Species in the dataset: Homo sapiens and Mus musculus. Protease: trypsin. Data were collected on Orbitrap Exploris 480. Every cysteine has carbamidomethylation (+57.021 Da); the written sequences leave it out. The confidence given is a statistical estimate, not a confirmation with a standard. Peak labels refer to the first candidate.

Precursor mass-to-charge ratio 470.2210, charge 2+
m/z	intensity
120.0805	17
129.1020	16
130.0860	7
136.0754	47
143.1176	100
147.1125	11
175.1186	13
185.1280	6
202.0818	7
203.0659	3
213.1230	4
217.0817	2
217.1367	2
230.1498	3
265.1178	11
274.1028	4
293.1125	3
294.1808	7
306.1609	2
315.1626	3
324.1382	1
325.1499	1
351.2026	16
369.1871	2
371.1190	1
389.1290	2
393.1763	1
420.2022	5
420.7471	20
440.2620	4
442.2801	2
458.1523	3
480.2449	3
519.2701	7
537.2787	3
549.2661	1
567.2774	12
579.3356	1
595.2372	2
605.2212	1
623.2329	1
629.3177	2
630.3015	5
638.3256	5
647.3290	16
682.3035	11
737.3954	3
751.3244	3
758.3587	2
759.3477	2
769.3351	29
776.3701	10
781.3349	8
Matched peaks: 175.1186 [y1], 306.1609 [y2], 420.2022 [y3], 519.2701 [y4], 647.3290 [y5], 776.3701 [y6], 293.1125 [b2], 630.3015 [y5-17], 758.3587 [y6-18], 759.3477 [y6-17], 265.1178 [a2], 393.1763 [a3], 136.0754 [Y immonium]
Possible peptides:
  YEQVNMR (99%)
PTMs: none
Precursor mass error: -0.6 ppm
Matched intensity: 27%
Observed mass: 938.427 Da
Specificity: one end was not made by the enzyme